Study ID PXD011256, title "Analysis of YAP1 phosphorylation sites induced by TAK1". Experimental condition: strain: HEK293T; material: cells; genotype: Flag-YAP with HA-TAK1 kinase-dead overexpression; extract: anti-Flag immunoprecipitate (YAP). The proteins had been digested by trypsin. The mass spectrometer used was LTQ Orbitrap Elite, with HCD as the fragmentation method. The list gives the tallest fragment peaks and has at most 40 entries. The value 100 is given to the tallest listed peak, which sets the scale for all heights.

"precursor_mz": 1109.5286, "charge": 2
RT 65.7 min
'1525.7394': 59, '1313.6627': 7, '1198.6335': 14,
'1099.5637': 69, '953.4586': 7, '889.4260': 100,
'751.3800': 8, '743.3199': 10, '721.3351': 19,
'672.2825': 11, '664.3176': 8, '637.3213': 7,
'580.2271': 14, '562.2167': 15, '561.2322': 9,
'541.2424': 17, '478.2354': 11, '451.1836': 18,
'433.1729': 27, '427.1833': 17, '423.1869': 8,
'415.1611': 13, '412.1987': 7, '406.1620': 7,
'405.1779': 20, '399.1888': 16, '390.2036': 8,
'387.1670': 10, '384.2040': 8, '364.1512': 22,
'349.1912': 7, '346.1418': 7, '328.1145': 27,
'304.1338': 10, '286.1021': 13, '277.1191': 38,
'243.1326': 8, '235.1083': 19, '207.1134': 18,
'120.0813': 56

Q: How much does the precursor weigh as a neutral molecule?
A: Neutral mass: 2217.043 Da; formula: (m/z − 1.00728) × 2.

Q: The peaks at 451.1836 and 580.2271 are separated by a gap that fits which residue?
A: That is a gap of 129.0435, so it matches glutamate (E) (residue mass 129.0426).

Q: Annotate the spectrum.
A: 349.1912 (y3), 478.2354 (y4), 664.3176 (y5), 721.3351 (y6), 889.4260 (y8), 1099.5637 (y10), 1198.6335 (y11), 1313.6627 (y12), 1525.7394 (y14), 451.1836 (b4), 580.2271 (b5), 286.1021 (b3-H2O), 433.1729 (b4-H2O), 562.2167 (b5-H2O), 423.1869 (a4), 207.1134 (int. SF-CO), 235.1083 (int. SF), 243.1326 (int. EI), 277.1191 (int. FE), 328.1145 (int. PDD), 346.1418 (int. SFE-H2O), 364.1512 (int. SFE), 390.2036 (int. FEI), 412.1987 (int. PAGW), 427.1833 (int. PDDV), 541.2424 (int. PAGWE), 637.3213 (int. PDDVPL), 672.2825 (int. PAGWEM), 120.0813 (immonium F)

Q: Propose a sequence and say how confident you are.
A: Q[Deamidated]SSFEIPDDVPLPAGWEMAK, 99%

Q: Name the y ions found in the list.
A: y3, y4, y5, y6, y8, y10, y11, y12 and y14.

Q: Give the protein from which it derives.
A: Transcriptional coactivator YAP1 (YAP1, P46937), residues 162 to 181.